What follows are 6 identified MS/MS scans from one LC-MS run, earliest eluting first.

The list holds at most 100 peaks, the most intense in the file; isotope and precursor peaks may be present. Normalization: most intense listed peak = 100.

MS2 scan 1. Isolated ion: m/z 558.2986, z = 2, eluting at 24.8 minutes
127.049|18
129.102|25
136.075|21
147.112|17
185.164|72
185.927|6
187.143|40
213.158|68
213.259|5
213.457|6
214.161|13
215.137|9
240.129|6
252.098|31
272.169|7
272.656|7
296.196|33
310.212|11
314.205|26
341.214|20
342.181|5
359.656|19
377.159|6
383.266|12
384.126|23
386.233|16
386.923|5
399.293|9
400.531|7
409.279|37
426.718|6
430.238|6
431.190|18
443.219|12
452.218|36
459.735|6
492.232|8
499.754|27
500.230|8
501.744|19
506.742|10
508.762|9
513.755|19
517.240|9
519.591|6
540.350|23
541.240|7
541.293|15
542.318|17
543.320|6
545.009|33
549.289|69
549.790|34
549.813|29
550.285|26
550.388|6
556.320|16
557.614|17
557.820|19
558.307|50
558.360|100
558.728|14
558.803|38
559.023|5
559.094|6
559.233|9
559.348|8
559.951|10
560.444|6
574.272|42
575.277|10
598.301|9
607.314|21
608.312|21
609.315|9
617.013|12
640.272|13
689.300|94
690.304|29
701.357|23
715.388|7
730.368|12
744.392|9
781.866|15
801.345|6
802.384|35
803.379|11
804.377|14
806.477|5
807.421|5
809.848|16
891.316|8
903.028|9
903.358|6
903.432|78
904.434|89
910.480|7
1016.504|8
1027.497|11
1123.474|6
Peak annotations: [(272.17, "y2"), (574.27, "y5"), (689.30, "y6"), (802.38, "y7"), (903.43, "y8"), (452.22, "y8++"), (1016.50, "y9"), (508.76, "y9++"), (213.16, "b2"), (314.21, "b3"), (542.32, "b5"), (730.37, "b7"), (500.23, "y4-NH3"), (443.22, "y8-H2O++"), (499.75, "y9-H2O++"), (296.20, "b3-H2O"), (409.28, "b4-H2O"), (185.16, "a2"), (549.29, "p-H2O++"), (187.14, "internal LT-CO"), (215.14, "internal LT"), (214.16, "b2 isotope"), (543.32, "b5 isotope"), (549.79, "p-H2O++ isotope"), (575.28, "y5 isotope"), (690.30, "y6 isotope"), (904.43, "y8 isotope")]
Proposed sequence: VLTLDGMNPR, probability 99%

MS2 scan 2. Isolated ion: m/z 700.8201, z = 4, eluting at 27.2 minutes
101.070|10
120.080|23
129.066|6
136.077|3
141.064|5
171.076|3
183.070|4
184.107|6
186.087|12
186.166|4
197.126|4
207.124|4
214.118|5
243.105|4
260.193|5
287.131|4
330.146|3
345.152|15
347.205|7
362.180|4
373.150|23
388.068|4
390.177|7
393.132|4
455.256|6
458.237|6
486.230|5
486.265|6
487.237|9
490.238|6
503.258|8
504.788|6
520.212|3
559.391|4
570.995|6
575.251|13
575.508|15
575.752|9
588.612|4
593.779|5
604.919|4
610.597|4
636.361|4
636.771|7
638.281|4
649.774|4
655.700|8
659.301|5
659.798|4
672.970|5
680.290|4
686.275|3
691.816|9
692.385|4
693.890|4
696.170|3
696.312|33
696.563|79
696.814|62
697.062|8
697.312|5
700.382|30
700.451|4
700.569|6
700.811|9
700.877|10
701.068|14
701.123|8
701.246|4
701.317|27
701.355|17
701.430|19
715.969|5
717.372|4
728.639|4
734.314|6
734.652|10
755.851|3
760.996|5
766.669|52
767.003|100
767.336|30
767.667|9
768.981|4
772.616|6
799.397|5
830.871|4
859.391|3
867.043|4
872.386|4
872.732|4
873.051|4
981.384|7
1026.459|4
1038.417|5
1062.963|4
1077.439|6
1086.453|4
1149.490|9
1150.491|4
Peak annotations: [(981.38, "y8"), (1038.42, "y9"), (636.77, "y11++"), (610.60, "y16+++"), (696.31, "y19+++"), (734.31, "y21+++"), (1149.49, "y22++"), (766.67, "y22+++"), (872.39, "y25+++"), (186.09, "b2"), (243.11, "b3"), (390.18, "b4"), (503.26, "b5"), (373.15, "b4-NH3"), (486.23, "b5-NH3"), (755.85, "b16-H2O++"), (101.07, "a1"), (362.18, "a4"), (696.56, "p-NH3++++"), (700.81, "p++++"), (330.15, "internal MTP"), (120.08, "immonium F"), (696.81, "p-NH3++++ isotope"), (697.06, "p-NH3++++ 2nd isotope"), (697.31, "p-NH3++++ 3rd isotope"), (701.07, "p++++ isotope"), (701.32, "p++++ 2nd isotope"), (734.65, "y21+++ isotope"), (767.00, "y22+++ isotope"), (767.34, "y22+++ 2nd isotope"), (767.67, "y22+++ 3rd isotope")]
Proposed sequence: QGGFLPGGGSLHSTMTPHGPDADC(+57.02)FEK, probability 90%

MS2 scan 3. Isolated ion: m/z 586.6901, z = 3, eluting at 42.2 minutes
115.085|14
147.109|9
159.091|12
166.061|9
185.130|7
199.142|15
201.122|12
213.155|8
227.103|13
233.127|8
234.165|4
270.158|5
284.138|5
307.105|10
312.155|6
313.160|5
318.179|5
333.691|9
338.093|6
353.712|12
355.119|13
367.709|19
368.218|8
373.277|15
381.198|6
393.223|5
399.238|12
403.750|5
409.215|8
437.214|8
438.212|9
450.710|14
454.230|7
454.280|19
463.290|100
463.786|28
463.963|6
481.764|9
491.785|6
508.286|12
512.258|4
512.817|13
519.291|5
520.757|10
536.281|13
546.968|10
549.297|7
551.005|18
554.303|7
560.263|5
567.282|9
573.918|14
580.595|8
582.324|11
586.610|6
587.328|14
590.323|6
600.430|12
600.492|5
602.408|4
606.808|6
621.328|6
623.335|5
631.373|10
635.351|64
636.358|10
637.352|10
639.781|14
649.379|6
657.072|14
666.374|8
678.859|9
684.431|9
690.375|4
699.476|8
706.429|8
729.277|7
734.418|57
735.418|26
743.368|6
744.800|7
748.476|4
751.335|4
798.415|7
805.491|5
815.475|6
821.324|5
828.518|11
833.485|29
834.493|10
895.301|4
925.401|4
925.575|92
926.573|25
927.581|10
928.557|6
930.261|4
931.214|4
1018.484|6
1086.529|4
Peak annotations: [(373.28, "y3"), (699.48, "y6"), (828.52, "y7"), (925.58, "y8"), (463.29, "y8++"), (512.82, "y9++"), (437.21, "b4"), (536.28, "b5"), (635.35, "b6"), (318.18, "b6++"), (734.42, "b7"), (367.71, "b7++"), (833.49, "b8"), (454.28, "y8-H2O++"), (815.48, "b8-H2O"), (508.29, "a5"), (805.49, "a8"), (199.14, "internal VV"), (227.10, "internal PE"), (636.36, "b6 isotope"), (735.42, "b7 isotope"), (834.49, "b8 isotope"), (926.57, "y8 isotope"), (927.58, "y8 2nd isotope")]
Proposed sequence: GHEIVVVVPEVNLLLK, probability 99%

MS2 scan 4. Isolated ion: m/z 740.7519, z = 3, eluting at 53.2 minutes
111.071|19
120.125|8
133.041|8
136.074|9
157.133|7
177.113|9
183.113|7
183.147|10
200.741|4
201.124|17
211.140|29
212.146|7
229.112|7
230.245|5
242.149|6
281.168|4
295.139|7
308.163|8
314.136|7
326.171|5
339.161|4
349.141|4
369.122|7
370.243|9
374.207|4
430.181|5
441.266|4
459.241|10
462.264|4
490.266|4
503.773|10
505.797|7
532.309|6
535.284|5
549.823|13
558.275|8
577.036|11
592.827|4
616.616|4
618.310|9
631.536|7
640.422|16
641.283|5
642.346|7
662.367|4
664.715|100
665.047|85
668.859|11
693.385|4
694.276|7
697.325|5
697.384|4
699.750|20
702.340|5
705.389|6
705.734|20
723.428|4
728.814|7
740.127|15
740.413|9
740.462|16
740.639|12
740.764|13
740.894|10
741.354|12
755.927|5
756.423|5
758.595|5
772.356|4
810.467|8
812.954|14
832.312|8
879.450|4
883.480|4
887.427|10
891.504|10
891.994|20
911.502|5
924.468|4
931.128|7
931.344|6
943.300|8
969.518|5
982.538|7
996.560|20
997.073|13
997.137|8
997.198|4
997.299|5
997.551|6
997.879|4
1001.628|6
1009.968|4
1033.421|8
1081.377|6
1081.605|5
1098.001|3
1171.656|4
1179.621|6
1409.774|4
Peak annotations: [(911.50, "y7"), (982.54, "y8"), (535.28, "y9++"), (1409.77, "y12"), (705.39, "y12++"), (755.93, "y13++"), (891.50, "y16++"), (996.56, "y18++"), (229.11, "b2"), (326.17, "b3"), (308.16, "b3-H2O"), (201.12, "a2"), (756.42, "y13++ isotope")]
Proposed sequence: EVPLSALTNILSAQLISHWK, probability 90%

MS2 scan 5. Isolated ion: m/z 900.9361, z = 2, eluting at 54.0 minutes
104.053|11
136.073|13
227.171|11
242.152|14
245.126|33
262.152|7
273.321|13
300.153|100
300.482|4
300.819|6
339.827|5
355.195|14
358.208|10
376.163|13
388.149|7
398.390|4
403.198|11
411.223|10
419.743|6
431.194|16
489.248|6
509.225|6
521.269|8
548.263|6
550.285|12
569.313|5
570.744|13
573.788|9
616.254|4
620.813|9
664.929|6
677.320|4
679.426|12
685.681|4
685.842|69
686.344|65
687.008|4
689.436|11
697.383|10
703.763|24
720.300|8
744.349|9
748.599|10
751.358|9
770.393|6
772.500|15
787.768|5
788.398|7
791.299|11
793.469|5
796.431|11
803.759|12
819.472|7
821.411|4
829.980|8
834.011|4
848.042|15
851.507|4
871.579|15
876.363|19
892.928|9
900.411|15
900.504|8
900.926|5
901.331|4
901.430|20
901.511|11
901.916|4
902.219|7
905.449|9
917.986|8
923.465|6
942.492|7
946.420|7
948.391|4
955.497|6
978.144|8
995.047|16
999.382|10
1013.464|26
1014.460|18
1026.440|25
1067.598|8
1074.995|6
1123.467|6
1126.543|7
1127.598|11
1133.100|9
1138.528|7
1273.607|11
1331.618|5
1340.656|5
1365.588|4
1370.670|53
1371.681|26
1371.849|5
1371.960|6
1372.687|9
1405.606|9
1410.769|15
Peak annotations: [(550.29, "y4"), (1013.46, "y7"), (1126.54, "y8"), (1273.61, "y9"), (1370.67, "y10"), (685.84, "y10++"), (751.36, "y11++"), (300.15, "b3"), (431.19, "b4"), (788.40, "b7"), (677.32, "y10-NH3++"), (770.39, "b7-H2O"), (1365.59, "b11-NH3"), (403.20, "a4"), (900.93, "p++"), (358.21, "internal PFL"), (489.25, "internal LMPF"), (521.27, "internal PFLY"), (104.05, "immonium M"), (136.07, "immonium Y"), (686.34, "y10++ isotope"), (1014.46, "y7 isotope"), (1371.68, "y10 isotope"), (1372.69, "y10 2nd isotope")]
Proposed sequence: ADLMPFLYWNMMLR, probability 90%

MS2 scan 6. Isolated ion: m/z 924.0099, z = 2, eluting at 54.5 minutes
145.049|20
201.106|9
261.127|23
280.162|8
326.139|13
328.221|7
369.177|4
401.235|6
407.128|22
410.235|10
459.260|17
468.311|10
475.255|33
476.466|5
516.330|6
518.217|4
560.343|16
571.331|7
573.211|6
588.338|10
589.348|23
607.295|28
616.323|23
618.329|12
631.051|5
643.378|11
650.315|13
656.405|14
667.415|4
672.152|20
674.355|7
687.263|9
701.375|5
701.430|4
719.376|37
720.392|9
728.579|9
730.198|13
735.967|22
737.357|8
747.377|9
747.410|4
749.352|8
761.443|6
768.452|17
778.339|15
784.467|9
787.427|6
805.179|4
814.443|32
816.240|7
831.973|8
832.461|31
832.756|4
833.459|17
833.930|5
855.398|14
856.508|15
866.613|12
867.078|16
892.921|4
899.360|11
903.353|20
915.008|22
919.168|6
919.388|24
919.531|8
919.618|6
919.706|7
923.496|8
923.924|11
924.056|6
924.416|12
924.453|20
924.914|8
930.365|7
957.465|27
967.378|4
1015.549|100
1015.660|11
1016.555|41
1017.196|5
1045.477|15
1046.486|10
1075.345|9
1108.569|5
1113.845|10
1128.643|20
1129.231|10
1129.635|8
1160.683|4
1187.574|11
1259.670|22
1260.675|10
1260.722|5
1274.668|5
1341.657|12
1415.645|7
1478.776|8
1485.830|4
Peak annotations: [(720.39, "y6"), (1015.55, "y9"), (1128.64, "y10"), (1259.67, "y11"), (1485.83, "y13"), (261.13, "b2"), (475.26, "b4"), (588.34, "b5"), (719.38, "b6"), (832.46, "b7"), (1274.67, "b11"), (701.38, "b6-H2O"), (814.44, "b7-H2O"), (560.34, "a5"), (915.01, "p-H2O++"), (328.22, "internal LTL"), (459.26, "internal TLLM"), (518.22, "internal PTFGD"), (833.46, "b7 isotope"), (1016.56, "y9 isotope"), (1260.68, "y11 isotope")]
Proposed sequence: M(+15.99)LTLLMLPPTFGDLLR, probability 99%

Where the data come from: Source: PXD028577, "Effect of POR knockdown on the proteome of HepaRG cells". The sample under study is from Homo sapiens. Sample details: strain: HepaRG; material: differentiated HepaRG cells; genotype: vector control. Proteins were digested with trypsin. The mass spectrometer was 6550 iFunnel Q-TOF LC/MS.